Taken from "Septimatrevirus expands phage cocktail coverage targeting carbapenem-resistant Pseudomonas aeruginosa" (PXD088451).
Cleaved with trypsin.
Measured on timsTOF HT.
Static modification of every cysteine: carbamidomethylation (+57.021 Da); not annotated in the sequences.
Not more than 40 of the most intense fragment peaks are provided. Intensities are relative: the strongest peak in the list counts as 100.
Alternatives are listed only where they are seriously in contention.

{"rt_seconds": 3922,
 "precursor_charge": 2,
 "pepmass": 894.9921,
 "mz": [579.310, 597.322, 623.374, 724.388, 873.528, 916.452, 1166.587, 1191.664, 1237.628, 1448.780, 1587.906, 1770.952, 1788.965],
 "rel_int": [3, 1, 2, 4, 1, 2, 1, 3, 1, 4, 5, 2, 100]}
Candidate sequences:
1. VLEPLAHIAADDQQLR (prob. 0.90)
Formula: C78H129N23O25 | Error: +9.3 ppm | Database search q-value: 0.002 | Neutral mass: 1787.970 Da
Ion assignments: 623.374 -> b6, 724.388 -> y13^2, 873.528 -> b8, 916.452 -> y8, 1166.587 -> y10, 1237.628 -> y11, 1788.965 -> parent